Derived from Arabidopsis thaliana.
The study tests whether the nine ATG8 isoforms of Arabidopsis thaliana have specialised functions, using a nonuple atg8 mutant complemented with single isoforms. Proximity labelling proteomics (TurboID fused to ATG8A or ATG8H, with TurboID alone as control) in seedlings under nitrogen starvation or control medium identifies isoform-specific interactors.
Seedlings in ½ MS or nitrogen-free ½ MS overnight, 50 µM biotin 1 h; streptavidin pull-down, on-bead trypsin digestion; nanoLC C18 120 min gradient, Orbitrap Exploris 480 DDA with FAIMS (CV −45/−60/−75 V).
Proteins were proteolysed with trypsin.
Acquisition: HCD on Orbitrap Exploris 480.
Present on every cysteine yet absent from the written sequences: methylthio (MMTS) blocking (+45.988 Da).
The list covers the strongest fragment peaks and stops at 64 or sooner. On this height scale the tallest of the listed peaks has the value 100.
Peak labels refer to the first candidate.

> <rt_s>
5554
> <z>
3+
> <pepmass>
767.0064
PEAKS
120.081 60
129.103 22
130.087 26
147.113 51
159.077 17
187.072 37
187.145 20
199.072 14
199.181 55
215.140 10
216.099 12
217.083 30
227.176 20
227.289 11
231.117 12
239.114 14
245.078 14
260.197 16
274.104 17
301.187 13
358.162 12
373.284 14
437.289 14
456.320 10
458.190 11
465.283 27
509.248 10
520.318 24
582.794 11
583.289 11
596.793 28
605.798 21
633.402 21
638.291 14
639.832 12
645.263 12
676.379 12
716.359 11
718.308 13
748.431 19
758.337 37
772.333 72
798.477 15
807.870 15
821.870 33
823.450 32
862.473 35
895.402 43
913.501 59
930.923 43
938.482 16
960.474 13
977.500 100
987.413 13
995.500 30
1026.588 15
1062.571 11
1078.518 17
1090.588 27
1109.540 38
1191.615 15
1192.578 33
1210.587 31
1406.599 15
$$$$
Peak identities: {"immonium F": 120.081, "y2-H2O": 217.083, "y3-H2O": 274.104, "b6": 509.248, "b7": 638.291, "b15^2+": 772.333, "b16^2+": 821.870, "b17^2+": 895.402, "b18^2+": 930.923, "b10": 987.413, "b14": 1406.599}
Potential peptides:
- SGGGIHEFSDSQFGHVFAFGES (0.90)
Modifications: none; Formula: C103H139N27O34; Calculated mass: 2297.9978 Da; Cleavages seen: 8 of 21; Neutral mass: 2297.997 Da; Residues whose order the peaks leave open: S1-H6, F8-D10, S11-G14, F19-S22